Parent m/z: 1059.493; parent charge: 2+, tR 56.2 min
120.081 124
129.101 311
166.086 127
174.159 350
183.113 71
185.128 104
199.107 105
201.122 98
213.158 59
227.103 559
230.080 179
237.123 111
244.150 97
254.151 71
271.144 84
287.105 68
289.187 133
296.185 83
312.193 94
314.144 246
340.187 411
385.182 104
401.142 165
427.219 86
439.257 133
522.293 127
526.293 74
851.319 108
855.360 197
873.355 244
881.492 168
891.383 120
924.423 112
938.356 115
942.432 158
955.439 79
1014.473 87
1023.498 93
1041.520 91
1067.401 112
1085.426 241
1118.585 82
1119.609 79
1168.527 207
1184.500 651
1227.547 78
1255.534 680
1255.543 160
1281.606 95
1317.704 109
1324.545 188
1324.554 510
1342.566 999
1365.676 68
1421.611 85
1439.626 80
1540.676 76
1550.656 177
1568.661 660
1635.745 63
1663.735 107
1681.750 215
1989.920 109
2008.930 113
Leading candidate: NDGNPDTHSFVASPEIVTAF (high)
Mods: none | Elemental formula: C93H136N24O33 | Bonds covered: 13 of 19 | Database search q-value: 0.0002 | Specificity: one end was not made by the enzyme | Stretches of unproven order: N1-D2, G3-N4, P5-H8, V17-T18
Labelled peaks:
imm(F): 120.08
y1: 166.09
int(VT-H2O): 183.11
int(PE-CO): 199.11
int(VT): 201.12
int(IV): 213.16
int(PE): 227.10
b2: 230.08
y2: 237.12
int(PEI): 340.19
b4: 401.14
int(SPEI): 427.22
int(PEIV): 439.26
b8: 851.32
b9: 938.36
b10: 1085.43
b11: 1184.50
b12: 1255.53
b13-H2O: 1324.55
b13: 1342.57
b14-H2O: 1421.61
b14: 1439.63
a15: 1540.68
b15-H2O: 1550.66
b15: 1568.66
b16-H2O: 1663.74
b16: 1681.75

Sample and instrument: The proteins had been digested by trypsin.